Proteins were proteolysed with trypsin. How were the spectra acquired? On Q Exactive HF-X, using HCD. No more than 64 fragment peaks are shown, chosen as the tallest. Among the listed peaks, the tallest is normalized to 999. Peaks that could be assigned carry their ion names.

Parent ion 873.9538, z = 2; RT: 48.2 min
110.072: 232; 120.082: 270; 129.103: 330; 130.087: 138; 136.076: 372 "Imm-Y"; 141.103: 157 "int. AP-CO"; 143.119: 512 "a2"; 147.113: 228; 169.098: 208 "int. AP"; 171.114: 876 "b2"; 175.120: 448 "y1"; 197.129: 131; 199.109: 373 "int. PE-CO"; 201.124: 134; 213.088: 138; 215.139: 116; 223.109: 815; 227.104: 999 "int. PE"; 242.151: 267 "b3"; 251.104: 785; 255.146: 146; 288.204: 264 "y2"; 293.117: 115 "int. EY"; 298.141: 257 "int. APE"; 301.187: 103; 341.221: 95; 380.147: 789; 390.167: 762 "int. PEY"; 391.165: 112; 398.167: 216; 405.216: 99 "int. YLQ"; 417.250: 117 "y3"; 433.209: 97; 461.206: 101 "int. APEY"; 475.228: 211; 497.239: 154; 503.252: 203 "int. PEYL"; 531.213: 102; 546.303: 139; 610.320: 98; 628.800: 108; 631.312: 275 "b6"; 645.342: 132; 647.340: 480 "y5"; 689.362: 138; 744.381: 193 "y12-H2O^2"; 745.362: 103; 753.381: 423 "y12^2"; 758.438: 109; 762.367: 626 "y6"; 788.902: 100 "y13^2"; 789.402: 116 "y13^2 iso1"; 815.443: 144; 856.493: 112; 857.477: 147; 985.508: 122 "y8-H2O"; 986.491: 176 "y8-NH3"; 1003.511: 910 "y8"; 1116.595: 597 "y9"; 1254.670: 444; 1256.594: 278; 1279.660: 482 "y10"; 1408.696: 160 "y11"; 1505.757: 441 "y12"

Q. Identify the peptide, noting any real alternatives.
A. AVAPEYLQIDTEELR
ID confidence: 0.99
Runners-up: none in contention

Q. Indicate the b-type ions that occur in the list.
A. b2, b3 and b6.

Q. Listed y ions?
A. y1, y2, y3, y5, y6, y8, y9, y10, y11, y12 and y13.